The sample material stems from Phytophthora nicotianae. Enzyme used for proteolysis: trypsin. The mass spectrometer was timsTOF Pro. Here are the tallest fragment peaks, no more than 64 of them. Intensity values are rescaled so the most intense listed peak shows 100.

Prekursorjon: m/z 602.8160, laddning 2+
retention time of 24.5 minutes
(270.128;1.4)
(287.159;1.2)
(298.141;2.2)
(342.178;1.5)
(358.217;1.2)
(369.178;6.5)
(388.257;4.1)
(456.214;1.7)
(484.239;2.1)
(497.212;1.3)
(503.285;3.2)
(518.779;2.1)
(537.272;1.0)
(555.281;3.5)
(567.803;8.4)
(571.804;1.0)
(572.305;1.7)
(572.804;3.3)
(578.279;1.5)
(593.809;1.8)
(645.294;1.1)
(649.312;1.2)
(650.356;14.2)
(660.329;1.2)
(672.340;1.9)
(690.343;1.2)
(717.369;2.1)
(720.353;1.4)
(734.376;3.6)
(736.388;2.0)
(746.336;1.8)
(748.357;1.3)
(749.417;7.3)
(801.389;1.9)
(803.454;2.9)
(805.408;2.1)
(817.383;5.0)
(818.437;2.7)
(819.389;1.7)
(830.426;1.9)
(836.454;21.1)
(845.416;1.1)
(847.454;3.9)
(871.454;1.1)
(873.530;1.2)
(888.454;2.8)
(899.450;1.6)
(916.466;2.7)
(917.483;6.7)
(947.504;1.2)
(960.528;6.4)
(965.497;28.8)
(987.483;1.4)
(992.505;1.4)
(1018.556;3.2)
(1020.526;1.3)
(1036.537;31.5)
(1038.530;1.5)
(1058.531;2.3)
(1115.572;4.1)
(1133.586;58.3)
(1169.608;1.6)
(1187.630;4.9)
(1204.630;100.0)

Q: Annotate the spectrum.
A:
ion	m/z
y4	388.257
y5	503.285
y6	650.356
y7	749.417
y8	836.454
y9	965.497
y10	1036.537
y10²⁺	518.779
y11	1133.586
b4	369.178
b5	456.214
b6	555.281
b8	817.383
b10	987.483
b11	1058.531
y8-H2O	818.437
y11-H2O	1115.572
b6-H2O	537.272
precursor-H2O²⁺	593.809
precursor	1204.630
int(PAE)	298.141
int(PAESV)	484.239

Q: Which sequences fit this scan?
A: APAESVFDVAAK
Confidence in the match: 0.99
Close rivals: nothing close